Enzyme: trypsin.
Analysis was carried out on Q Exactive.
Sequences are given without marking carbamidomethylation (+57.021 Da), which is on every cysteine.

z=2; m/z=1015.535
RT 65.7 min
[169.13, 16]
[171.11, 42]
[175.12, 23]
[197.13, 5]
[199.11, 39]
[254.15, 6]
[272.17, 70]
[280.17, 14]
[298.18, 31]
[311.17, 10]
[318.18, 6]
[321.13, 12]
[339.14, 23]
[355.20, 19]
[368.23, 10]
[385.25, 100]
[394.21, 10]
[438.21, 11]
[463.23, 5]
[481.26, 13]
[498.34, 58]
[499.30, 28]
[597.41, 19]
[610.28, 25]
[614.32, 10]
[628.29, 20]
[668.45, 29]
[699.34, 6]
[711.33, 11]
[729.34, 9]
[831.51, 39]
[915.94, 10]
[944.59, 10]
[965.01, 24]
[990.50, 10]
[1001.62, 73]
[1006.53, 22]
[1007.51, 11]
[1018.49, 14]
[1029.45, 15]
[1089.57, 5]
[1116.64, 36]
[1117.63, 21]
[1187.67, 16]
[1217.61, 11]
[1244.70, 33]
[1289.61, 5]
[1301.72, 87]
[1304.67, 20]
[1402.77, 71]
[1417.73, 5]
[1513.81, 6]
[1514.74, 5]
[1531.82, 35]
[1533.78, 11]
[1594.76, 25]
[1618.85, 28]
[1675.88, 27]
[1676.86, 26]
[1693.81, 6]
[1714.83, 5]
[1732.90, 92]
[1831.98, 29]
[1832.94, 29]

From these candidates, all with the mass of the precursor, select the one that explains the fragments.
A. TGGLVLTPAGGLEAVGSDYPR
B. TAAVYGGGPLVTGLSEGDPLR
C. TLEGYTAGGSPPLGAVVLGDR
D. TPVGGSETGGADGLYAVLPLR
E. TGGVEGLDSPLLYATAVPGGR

The answer is D. b and y ions with a match: 3 for A, 3 for B, 2 for C, 25 for D and 6 for E.

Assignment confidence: secure
Matched peaks:
* 385.25 = y3
* 1732.90 = y18
* 1301.72 = y13
* 1001.62 = y9
* 1402.77 = y14
* 498.34 = y4
* 171.11 = a2
* 199.11 = b2
* 831.51 = y7
* 1116.64 = y10
* 1531.82 = y15
* 1244.70 = y12
* 298.18 = b3
* 1831.98 = y19
* 668.45 = y6
* 1618.85 = y16
* 1675.88 = y17
* 610.28 = b7-H2O
* 965.01 = y20^2
* 175.12 = y1
* 1006.53 = precursor-H2O^2
* 628.29 = b7
* 597.41 = y5
* 355.20 = b4
* 1187.67 = y11
* 169.13 = int PV-CO
* 1029.45 = b12
* 280.17 = b3-H2O
* 711.33 = b8-H2O
* 394.21 = b5-H2O
* 311.17 = int PVGG
* 944.59 = y8
* 368.23 = y3-NH3
* 729.34 = b8
* 254.15 = int PVG
* 1513.81 = y15-H2O
* 197.13 = int PV
Likely co-fragmented peptide: NSHVGTFGDVATFSFFGNK [z=2] - y3 318.18, b3 339.14, b4 438.21, y12 1289.61, y15 1594.76